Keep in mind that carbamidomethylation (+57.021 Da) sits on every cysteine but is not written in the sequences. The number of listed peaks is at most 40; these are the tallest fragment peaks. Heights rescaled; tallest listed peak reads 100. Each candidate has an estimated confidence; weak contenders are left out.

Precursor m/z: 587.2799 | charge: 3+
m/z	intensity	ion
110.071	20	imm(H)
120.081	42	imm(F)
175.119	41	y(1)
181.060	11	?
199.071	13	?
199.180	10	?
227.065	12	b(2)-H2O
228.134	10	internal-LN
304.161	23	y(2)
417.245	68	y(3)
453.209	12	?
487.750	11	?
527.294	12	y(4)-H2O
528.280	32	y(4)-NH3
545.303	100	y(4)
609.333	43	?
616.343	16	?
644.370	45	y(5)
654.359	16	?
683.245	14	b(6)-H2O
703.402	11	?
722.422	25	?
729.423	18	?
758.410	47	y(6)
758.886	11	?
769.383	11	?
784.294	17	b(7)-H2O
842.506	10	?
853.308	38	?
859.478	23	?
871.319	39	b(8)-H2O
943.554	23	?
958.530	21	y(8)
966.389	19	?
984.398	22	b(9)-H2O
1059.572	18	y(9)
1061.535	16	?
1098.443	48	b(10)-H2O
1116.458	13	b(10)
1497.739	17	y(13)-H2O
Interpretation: EDFGDHTSLNVQLER (prob. 99%)
PTMs: none; Chemical formula: C74H114N22O28; Error: +0.3 ppm; Cleavages seen: 8 of 14; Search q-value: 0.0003; Observed mass: 1758.818 Da; Order not shown by the fragments: E1-H6, S8-L9
Further peaks fit a co-eluting peptide: TETLLLQAER (2+), giving 616.34 y(5) | 729.42 y(6) | 842.51 y(7) | 943.55 y(8)

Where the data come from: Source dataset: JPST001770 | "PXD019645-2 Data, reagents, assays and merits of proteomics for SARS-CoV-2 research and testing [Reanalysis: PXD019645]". Digestion was done with trypsin. Instrument for these spectra: Orbitrap Fusion Lumos.